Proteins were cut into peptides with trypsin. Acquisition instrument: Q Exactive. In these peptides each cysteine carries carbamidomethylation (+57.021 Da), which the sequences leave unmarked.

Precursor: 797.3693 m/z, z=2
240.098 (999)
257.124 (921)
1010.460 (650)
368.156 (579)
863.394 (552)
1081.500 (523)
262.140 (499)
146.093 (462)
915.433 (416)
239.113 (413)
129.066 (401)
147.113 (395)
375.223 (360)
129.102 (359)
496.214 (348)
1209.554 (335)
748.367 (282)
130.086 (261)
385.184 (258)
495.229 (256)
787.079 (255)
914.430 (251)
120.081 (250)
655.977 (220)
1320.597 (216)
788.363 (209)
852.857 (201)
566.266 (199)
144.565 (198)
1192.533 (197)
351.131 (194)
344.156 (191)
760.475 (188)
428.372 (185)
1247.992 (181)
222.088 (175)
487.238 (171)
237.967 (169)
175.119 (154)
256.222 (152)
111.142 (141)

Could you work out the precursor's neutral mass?
The expression (m/z − 1.00728) × 2 evaluates to 1592.724 Da.

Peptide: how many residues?
Residues: 13.

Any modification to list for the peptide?
No.

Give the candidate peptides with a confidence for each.
QQQQAFDNCVLDK
How sure: secure
Alternatives: none found

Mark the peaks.
y1 147.11
y2 262.14
y3 375.22
y6 748.37
y7 863.39
y8 1010.46
y9 1081.50
y10 1209.55
b2 257.12
b3 385.18
y1-H2O 129.10
y1-NH3 130.09
y10-NH3 1192.53
y11-NH3 1320.60
b2-H2O 239.11
b2-NH3 240.10
b3-NH3 368.16
b4-H2O 495.23
b4-NH3 496.21
b5-H2O 566.27
precursor-H2O^2+ 788.36
immonium F 120.08

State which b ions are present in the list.
b2 and b3.